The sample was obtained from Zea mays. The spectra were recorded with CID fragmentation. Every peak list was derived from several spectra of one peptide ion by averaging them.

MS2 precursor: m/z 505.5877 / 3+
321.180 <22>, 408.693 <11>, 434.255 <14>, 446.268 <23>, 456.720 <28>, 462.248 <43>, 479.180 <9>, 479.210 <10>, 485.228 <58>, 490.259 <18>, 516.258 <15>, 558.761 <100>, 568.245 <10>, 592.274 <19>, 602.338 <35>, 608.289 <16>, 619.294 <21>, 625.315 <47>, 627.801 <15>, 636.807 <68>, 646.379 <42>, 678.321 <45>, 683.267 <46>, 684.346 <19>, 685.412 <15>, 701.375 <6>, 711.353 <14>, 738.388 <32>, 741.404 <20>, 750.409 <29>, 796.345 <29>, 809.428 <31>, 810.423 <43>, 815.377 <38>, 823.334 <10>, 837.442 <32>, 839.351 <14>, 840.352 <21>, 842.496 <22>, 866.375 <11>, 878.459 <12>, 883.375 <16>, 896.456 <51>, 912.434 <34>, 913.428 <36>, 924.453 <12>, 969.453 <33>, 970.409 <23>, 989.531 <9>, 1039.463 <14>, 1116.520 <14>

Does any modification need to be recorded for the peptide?
No, nothing to report.

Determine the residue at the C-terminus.
Lysine, i.e. K.

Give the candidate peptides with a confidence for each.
{"EIGVFGPHEDISSK": "99%"}

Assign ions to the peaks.
434.255: y4, 678.321: y6, 815.377: y7, 912.434: y8, 456.720: y8++, 969.453: y9, 485.228: y9++, 1116.520: y10, 558.761: y10++, 608.289: y11++, 636.807: y12++, 627.801: y12-H2O++, 684.346: y13-H2O++, 479.180: int. PHED, 592.274: int. PHEDI, 913.428: y8 M+1

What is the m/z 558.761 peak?
For m/z 558.761, the assignment is y10++: the last 10 residues (FGPHEDISSK), charge 2+.